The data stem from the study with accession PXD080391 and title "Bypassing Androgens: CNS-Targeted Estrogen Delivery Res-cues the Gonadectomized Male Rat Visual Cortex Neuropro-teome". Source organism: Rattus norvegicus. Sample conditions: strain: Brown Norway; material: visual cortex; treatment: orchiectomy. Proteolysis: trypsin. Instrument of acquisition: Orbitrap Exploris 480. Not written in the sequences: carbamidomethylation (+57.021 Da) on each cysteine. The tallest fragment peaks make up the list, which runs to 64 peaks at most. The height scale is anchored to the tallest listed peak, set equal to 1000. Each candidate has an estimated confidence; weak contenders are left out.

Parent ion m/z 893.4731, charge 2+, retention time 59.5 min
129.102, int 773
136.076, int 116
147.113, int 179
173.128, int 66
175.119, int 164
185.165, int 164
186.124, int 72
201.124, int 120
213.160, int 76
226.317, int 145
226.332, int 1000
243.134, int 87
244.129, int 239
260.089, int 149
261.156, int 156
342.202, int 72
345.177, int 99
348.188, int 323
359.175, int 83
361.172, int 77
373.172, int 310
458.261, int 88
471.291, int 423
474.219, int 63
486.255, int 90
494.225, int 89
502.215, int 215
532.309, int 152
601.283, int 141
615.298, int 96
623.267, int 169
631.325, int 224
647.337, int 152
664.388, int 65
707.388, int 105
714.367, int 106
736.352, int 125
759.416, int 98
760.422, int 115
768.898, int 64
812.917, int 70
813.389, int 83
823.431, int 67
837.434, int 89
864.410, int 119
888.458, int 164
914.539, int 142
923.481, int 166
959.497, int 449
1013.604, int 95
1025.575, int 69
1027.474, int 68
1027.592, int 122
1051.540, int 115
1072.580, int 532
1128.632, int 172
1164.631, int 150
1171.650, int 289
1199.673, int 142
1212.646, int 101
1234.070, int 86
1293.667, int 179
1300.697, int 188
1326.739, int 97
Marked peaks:
147.11  y1 +K
471.29  y4 +PNL
631.33  y5 +C
759.42  y6 +K
888.46  y7 +E
959.50  y8 +A
1072.58  y9 +L
1171.65  y10 +V
1300.70  y11 +E
707.39  y12++ +L
201.12  b2 +IS
373.17  b4 +GD
486.26  b5 +L
615.30  b6 +E
714.37  b7 +V
129.10  y1-H2O
173.13  a2
345.18  a4
458.26  a5
260.09  internal-SGD
342.20  internal-LEV
Suggested sequence: ISGDLEVLAEKCPNLK
Confidence in the match: 0.95
Calculated monoisotopic mass: 1784.9342 Da; Mass error: -1.4 ppm; Explained intensity: 43%; Bond coverage: 11 of 15; Observed mass: 1784.932 Da